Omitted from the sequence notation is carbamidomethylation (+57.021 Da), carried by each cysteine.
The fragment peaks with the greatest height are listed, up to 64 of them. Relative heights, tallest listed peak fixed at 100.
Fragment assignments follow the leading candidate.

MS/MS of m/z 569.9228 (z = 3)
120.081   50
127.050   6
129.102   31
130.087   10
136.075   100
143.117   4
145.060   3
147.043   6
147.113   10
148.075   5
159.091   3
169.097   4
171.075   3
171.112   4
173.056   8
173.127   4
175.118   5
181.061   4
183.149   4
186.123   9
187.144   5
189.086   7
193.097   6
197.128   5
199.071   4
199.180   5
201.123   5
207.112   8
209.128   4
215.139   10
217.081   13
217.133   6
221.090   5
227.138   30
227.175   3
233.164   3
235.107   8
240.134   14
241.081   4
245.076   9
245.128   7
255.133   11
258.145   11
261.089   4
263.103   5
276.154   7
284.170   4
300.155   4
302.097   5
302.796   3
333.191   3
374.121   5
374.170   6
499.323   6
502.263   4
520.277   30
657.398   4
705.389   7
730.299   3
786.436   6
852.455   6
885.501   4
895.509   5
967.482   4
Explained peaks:
147.113 y1 +K
276.154 y2 +E
520.277 y4 +PF
705.389 y6 +GK
852.455 y7 +F
967.482 y8 +D
221.090 b2 +YG
129.102 y1-H2O
130.087 y1-NH3
258.145 y2-H2O
502.263 y4-H2O
193.097 a2
145.060 int GD-CO
173.056 int GD
186.123 int GK
217.081 int DE-CO
217.133 int PF-CO
235.107 int FD-CO
245.076 int DE
245.128 int PF
263.103 int FD
302.097 int GDE
333.191 int FGK
374.170 int PFE
120.081 immonium F
136.075 immonium Y
Proposed sequence: YGDEEFDFGKPFEK - 99%
Formula: C80H106N16O26 | Precursor error: +0.1 ppm | Share of listed intensity explained: 62% | Bond coverage: 7 of 13 | Protein's organism: Proteus mirabilis | Measured neutral mass: 1706.747 Da | Order not fixed by the main ion series: Y1-G2, D3-F6, G9-K10, P11-F12

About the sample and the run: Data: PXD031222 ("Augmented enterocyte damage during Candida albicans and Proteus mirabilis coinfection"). Organisms in this study: Candida albicans and Proteus mirabilis HI4320. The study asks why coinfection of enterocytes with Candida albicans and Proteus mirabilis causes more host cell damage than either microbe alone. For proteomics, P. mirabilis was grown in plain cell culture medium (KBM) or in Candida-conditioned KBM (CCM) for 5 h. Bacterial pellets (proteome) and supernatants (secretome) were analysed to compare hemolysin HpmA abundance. Experimental condition: strain: HI4320; medium: KBM cell culture medium; treatment: none (unconditioned medium); time: 5 h. The digesting enzyme was trypsin. The experiment used Q Exactive HF as its mass spectrometer.